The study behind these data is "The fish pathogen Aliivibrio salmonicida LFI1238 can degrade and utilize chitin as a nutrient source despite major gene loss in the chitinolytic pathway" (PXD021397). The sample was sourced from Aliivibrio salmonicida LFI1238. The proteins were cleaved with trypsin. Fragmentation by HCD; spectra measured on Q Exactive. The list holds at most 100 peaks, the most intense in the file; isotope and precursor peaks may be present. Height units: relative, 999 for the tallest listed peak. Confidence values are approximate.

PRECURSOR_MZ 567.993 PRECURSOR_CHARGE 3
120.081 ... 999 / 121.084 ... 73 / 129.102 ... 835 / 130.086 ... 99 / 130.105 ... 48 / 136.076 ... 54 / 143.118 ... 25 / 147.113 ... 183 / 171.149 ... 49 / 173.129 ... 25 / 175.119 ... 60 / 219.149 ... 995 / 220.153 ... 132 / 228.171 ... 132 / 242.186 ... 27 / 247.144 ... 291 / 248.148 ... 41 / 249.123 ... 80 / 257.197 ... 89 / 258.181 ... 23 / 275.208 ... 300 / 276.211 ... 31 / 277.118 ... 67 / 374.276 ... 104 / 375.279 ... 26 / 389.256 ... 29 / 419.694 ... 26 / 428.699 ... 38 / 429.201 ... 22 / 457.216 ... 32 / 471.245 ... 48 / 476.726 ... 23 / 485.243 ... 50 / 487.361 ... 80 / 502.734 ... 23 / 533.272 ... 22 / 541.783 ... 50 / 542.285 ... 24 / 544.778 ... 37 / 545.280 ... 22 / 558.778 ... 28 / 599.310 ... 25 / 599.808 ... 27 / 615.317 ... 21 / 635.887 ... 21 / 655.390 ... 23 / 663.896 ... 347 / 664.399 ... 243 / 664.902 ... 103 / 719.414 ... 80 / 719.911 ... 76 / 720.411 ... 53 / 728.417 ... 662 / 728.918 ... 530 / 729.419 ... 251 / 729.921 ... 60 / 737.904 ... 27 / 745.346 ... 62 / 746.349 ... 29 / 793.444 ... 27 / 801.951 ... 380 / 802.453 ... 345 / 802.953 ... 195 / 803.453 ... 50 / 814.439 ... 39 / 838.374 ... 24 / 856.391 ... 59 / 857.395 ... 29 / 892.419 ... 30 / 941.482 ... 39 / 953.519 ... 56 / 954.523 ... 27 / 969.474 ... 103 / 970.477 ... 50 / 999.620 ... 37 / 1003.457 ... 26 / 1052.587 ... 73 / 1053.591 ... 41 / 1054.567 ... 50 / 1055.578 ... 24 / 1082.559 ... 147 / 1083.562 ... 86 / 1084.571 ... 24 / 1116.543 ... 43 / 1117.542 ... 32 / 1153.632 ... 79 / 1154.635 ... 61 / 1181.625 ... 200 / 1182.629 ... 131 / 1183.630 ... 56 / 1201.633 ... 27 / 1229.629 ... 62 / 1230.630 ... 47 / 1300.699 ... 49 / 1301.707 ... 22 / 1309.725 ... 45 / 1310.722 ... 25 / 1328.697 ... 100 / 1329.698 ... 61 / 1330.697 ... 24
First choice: VFEGNRPTNSILVKK [very high]
Formula: C76H128N22O22; Calculated mass: 1700.9574 Da; Bond coverage: 8 of 14; Protein: Glucose-6-phosphate isomerase (pgi, B6ELK8); Position in protein: 463-477; Species: Aliivibrio salmonicida; Precursor neutral mass: 1700.957 Da; Residues the ladder does not order: G4-R6, P7-I11
Peak identities: 147.113 y1, 275.208 y2, 374.276 y3, 487.361 y4, 999.620 y9, 663.896 y12^2+, 728.417 y13^2+, 801.951 y14^2+, 247.144 b2, 1328.697 b12, 129.102 y1-18, 130.086 y1-17, 257.197 y2-18, 258.181 y2-17, 719.414 y13-18^2+, 793.444 y14-17^2+, 599.310 b11-18^2+, 219.149 a2, 1300.699 a12, 228.171 internal VK, 249.123 internal FE-28, 277.118 internal FE, 457.216 internal EGNR, 120.081 Imm-F, 121.084 Imm-F 13C, 130.105 y1-18 13C, 220.153 a2 13C, 248.148 b2 13C, 276.211 y2 13C, 375.279 y3 13C, 599.808 b11-18^2+ 13C, 664.399 y12^2+ 13C, 664.902 y12^2+ 13C2, 719.911 y13-18^2+ 13C, 720.411 y13-18^2+ 13C2, 728.918 y13^2+ 13C, 729.419 y13^2+ 13C2, 729.921 y13^2+ 13C3, 802.453 y14^2+ 13C, 802.953 y14^2+ 13C2, 803.453 y14^2+ 13C3, 1301.707 a12 13C, 1329.698 b12 13C, 1330.697 b12 13C2